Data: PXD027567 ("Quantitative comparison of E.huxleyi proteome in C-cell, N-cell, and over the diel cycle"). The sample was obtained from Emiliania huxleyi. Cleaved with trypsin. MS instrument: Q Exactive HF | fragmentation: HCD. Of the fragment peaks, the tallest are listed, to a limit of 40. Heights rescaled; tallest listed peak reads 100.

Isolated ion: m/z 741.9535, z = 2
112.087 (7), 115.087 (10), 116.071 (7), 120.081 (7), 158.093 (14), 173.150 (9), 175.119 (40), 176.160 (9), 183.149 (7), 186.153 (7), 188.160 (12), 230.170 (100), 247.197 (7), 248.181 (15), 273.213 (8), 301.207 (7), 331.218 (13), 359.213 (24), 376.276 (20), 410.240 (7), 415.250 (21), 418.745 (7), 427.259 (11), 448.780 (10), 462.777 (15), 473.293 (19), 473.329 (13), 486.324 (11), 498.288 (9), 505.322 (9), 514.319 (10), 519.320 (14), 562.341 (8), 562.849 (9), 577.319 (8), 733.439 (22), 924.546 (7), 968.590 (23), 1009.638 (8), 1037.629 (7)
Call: [TMT6plex]-ERPIQALIGTR, 99%
Modified residues: a TMT 6/10/11-plex tag on the N-terminus
Bond coverage: 6 of 10
Labelled peaks:
  230.170 cleaved tag
  175.119 y1
  359.213 b1
  968.590 y9
  733.439 parent-NH3^2
  462.777 b6^2
  519.320 b7^2
  158.093 y1-NH3
  331.218 a1
  427.259 b5^2
  498.288 b2-NH3
  562.849 y10^2
  1009.638 a7
  112.087 imm(R-NH3)
  1037.629 b7
  418.745 b5-NH3^2
  410.240 int. PIQA
  924.546 b6